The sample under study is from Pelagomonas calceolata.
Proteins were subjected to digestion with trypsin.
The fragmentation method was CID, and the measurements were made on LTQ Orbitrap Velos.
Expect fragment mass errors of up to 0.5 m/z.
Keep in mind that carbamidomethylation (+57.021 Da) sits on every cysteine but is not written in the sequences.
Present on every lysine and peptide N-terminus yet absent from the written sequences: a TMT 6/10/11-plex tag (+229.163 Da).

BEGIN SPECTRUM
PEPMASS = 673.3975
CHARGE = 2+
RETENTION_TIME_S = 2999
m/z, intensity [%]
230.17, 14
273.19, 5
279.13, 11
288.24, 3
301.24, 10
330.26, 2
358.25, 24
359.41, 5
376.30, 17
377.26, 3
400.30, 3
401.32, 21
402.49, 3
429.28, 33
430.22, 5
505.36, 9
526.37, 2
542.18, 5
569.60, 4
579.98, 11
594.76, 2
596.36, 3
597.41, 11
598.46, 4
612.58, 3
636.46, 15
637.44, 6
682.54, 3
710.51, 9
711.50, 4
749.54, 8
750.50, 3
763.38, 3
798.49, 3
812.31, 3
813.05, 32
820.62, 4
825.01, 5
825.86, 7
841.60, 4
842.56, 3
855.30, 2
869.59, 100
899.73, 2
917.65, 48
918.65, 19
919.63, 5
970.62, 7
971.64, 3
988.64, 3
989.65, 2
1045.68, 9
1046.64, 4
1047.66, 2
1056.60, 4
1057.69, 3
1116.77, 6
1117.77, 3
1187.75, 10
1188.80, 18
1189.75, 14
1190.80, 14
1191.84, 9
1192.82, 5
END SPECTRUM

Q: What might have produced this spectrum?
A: AGAPAIMEK, confident

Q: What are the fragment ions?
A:
* 917.65 = y6
* 429.28 = b3
* 358.25 = b2
* 401.32 = a3
* 918.65 = y6+i
* 376.30 = y1
* 636.46 = y3
* 597.41 = b5
* 301.24 = b1
* 505.36 = y2
* 1045.68 = y8
* 710.51 = b6
* 749.54 = y4
* 637.44 = y3+i
* 273.19 = a1
* 430.22 = b3+i
* 841.60 = b7
* 598.46 = b5+i
* 711.50 = b6+i
* 820.62 = y5
* 1046.64 = y8+i
* 988.64 = y7
* 682.54 = a6
* 377.26 = y1+i
* 750.50 = y4+i
* 842.56 = b7+i
* 526.37 = b4
* 989.65 = y7+i
* 330.26 = a2

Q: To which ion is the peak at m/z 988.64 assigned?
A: The identity of the m/z 988.64 peak is y7: the last 7 residues (APAIMEK), charge 1+.

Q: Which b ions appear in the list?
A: b1, b2, b3, b4, b5, b6 and b7.

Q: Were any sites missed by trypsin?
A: Missed cleavages: none.